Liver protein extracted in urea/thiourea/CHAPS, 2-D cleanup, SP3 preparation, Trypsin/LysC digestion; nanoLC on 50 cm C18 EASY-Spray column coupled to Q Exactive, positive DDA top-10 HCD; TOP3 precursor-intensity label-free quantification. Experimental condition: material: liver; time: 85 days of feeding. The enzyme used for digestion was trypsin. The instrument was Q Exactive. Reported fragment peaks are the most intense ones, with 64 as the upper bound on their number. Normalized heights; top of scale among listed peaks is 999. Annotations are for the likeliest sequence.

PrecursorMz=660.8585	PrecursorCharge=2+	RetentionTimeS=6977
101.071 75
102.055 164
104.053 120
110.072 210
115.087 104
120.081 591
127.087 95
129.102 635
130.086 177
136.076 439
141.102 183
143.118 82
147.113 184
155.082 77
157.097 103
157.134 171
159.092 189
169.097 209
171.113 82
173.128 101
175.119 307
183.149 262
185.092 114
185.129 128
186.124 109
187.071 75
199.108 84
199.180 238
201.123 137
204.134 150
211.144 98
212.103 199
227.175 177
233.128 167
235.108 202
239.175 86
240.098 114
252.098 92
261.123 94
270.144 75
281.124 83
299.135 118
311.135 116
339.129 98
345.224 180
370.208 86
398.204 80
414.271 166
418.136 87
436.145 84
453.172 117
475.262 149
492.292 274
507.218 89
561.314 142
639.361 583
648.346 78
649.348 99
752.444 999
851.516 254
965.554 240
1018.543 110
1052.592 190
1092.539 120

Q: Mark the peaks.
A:
752.444 y6
120.081 imm(F)
639.361 y5
175.119 y1
492.292 y4
851.516 y7
965.554 y8
1052.592 y9
345.224 y3
475.262 y4-NH3
299.135 internal PSN
453.172 b5-NH3
339.129 b4-NH3
252.098 b3-NH3
281.124 internal PSN-H2O
398.204 internal PSNV

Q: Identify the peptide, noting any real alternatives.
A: NGPSNVLFFGLR (99%)